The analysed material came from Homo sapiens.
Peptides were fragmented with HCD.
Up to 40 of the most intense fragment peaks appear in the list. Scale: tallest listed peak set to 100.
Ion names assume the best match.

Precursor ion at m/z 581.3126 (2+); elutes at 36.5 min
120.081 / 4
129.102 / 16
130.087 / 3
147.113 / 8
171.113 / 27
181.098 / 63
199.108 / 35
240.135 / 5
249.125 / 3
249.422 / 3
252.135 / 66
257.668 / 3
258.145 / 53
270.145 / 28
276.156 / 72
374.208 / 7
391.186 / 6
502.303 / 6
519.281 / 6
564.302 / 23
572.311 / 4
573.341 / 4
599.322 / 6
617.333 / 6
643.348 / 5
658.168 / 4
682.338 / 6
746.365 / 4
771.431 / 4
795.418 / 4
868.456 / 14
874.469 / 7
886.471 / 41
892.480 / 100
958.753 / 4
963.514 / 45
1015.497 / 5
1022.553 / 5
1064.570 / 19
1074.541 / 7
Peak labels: 892.480: y7+ | 276.156: y2+ | 252.135: b3-H2O+ | 181.098: b2-H2O+ | 258.145: y2-H2O+ | 963.514: y8+ | 886.471: b8+ | 199.108: b2+ | 270.145: b3+ | 171.113: a2+ | 1064.570: y9+ | 129.102: y1-H2O+ | 868.456: b8-H2O+ | 147.113: y1+ | 874.469: y7-H2O+ | 374.208: int(PLY) | 519.281: y4+ | 617.333: int(PLYKD) | 682.338: y5+ | 391.186: y3+ | 502.303: int(PLYK) | 1015.497: b9+ | 643.348: b6+ | 572.311: parent-H2O++ | 771.431: b7+ | 795.418: y6+ | 130.087: y1-NH3+
Best candidate: PTAPLYKDEK [99%]
Modified residues: none
Elemental formula: C53H84N12O17
Calculated mass: 1160.6077 Da
Explained intensity: 90%
Backbone bonds with an ion: 9 of 9
Organism: Homo sapiens
Precursor neutral mass: 1160.611 Da